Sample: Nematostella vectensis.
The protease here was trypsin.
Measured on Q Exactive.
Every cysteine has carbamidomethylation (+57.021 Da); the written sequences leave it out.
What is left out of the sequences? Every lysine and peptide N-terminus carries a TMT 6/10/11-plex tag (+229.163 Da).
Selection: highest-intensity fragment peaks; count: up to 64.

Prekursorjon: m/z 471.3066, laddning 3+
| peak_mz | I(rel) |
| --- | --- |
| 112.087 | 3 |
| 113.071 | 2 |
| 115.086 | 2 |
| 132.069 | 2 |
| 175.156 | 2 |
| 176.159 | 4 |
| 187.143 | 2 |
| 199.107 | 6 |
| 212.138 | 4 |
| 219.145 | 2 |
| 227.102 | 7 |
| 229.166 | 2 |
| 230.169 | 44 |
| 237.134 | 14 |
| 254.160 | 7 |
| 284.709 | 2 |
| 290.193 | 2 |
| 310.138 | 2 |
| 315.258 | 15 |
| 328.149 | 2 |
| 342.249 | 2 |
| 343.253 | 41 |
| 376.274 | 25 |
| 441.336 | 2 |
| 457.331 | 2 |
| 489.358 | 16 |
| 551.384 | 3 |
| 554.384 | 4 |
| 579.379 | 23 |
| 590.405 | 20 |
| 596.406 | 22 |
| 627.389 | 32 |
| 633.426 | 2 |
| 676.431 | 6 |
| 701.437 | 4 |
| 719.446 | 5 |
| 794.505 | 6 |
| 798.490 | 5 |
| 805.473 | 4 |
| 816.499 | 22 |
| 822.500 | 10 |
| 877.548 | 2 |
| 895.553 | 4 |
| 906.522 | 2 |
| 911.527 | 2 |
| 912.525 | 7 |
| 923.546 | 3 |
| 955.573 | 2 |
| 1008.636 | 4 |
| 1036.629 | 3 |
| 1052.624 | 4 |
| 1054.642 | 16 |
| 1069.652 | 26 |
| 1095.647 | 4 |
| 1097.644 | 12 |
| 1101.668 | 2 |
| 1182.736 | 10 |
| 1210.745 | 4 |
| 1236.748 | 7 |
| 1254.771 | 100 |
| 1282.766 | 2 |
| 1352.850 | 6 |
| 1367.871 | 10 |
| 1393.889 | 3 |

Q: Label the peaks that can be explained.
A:
mz,ion
112.087,imm(R-17)
199.107,internal PE-28
227.102,internal PE
230.169,whole tag
254.160,internal PR
290.193,b3-17^2
310.138,internal PET-18
315.258,a1
328.149,internal PET
343.253,b1
376.274,y1
489.358,y2
579.379,b3-17
590.405,y3
596.406,b3
676.431,b4-17
701.437,y4-18
719.446,y4
794.505,a5
798.490,y5-18
805.473,b5-17
816.499,y5
822.500,b5
895.553,a6
906.522,b6-17
923.546,b6
955.573,y6-17
1008.636,a7
1036.629,b7
1052.624,y7-17
1069.652,y7

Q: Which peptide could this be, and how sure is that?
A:
* IPRPETLK: 99%